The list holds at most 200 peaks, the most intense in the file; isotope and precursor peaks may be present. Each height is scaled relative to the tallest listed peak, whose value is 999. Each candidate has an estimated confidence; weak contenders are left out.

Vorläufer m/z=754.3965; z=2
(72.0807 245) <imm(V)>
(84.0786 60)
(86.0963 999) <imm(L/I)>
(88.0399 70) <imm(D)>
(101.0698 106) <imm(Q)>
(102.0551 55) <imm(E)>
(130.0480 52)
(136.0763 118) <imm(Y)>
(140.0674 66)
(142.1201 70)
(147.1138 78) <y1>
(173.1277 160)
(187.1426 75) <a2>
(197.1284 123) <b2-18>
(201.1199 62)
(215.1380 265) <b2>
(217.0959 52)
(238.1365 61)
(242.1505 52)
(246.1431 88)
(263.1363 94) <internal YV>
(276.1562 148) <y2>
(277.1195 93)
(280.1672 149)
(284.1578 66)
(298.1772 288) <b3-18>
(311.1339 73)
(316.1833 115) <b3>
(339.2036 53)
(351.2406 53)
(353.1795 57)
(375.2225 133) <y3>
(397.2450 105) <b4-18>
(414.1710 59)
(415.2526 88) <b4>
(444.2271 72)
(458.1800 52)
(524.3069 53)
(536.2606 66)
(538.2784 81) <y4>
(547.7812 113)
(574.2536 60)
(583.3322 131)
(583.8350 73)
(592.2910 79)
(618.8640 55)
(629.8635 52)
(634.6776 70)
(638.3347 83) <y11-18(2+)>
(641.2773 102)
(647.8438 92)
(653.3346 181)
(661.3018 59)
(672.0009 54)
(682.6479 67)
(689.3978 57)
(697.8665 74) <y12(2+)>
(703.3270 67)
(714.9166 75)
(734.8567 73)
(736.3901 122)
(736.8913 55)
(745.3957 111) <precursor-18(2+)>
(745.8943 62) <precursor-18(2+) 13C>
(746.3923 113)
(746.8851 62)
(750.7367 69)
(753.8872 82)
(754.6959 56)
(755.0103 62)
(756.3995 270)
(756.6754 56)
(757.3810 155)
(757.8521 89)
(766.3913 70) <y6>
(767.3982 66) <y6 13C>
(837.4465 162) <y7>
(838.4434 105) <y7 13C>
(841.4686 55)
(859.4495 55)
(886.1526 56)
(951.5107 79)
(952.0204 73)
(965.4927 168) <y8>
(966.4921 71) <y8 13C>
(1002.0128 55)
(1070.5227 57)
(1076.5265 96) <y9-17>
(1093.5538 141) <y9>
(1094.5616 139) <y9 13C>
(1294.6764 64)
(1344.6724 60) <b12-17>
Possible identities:
* ITTVQQAIDYVEK, probability 99%
Formula: C67H110N16O23
Calculated mass: 1506.7930 Da
Backbone bonds with an ion: 11 of 12
Protein match: Acyl carrier protein (acpP, G4T3J0)
Residues: 62-74
Measured neutral mass: 1506.778 Da

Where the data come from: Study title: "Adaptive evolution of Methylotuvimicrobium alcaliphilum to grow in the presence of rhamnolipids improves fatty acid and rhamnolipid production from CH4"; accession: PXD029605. The material is from Methylotuvimicrobium alcaliphilum 20Z. Sample conditions: material: cells; medium: Pi medium with methane. Protease: trypsin. These spectra were measured on 6550 iFunnel Q-TOF LC/MS.